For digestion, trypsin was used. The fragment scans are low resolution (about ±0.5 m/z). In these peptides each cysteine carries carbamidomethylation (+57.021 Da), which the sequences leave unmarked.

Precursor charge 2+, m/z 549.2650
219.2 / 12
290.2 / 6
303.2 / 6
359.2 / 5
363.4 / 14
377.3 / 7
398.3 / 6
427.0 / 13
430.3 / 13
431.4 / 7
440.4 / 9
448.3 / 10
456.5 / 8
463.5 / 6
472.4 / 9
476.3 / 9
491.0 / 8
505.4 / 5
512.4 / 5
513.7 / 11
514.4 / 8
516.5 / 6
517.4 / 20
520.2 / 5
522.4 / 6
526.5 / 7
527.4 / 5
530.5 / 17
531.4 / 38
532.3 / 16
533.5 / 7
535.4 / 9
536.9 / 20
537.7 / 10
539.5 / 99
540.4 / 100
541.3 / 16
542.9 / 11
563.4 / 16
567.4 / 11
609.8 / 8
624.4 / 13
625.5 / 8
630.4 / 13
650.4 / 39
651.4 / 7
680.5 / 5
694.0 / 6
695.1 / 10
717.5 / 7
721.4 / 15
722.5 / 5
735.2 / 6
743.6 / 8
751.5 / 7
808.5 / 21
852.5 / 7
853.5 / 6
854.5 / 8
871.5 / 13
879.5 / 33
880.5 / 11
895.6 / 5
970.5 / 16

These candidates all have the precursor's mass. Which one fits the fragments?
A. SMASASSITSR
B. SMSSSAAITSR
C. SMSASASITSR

A, that is, SMASASSITSR.

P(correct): 0.99
Marked peaks:
- 219.2: b2
- 290.2: b3
- 359.2: b4-H2O
- 363.4: y3
- 377.3: b4
- 430.3: b5-H2O
- 440.4: y9 2+
- 448.3: b5
- 476.3: y4
- 535.4: b6
- 540.4: precursor-H2O 2+
- 563.4: y5
- 650.4: y6
- 651.4: y6 M+1
- 717.5: b8-H2O
- 721.4: y7
- 722.5: y7 M+1
- 808.5: y8
- 879.5: y9
- 880.5: y9 M+1
- 895.6: a10